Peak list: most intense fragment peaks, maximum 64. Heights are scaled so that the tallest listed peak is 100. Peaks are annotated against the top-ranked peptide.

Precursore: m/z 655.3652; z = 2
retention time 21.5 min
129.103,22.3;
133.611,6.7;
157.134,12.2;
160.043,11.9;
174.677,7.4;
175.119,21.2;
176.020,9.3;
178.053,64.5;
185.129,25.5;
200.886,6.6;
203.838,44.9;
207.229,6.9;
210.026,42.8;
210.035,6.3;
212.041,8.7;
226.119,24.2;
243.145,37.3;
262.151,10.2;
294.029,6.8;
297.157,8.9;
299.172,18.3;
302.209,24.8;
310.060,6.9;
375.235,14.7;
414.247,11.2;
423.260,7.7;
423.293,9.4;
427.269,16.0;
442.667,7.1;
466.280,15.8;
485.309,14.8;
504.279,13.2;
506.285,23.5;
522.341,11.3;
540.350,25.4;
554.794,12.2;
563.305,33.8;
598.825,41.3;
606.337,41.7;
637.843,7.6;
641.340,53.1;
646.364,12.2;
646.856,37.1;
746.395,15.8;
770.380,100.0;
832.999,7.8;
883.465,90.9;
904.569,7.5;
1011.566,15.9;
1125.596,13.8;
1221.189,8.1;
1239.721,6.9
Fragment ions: [(157.134, "a(2)"), (175.119, "y(1)"), (185.129, "b(2)"), (243.145, "int NK"), (262.151, "y(2)"), (299.172, "b(3)"), (375.235, "y(3)"), (427.269, "b(4)"), (504.279, "y(4)"), (506.285, "y(8)++"), (522.341, "b(5)-H2O"), (540.350, "b(5)"), (554.794, "y(9)-NH3++"), (563.305, "y(9)++"), (598.825, "y(10)++"), (641.340, "y(5)"), (646.364, "parent-H2O++"), (646.856, "parent-NH3++"), (770.380, "y(6)"), (883.465, "y(7)"), (1011.566, "y(8)"), (1125.596, "y(9)")]
Best candidate: LANKIEHELSR [99%]
Modified residues: none; Formula: C56H96N18O18; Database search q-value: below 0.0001; Source protein: Probable JmjC domain-containing histone demethylation protein 2C (JMJD1C, Q15652); Location: 673-683; Neutral mass: 1308.716 Da

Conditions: The biological material was derived from Homo sapiens. Recorded for this sample: strain: NB4; material: cells; extract: neutravidin pulldown of biotinylated proteins; method: BioID, label-free DDA, Q Exactive HF-X. Cleavage enzyme: trypsin. Fragmentation | HCD.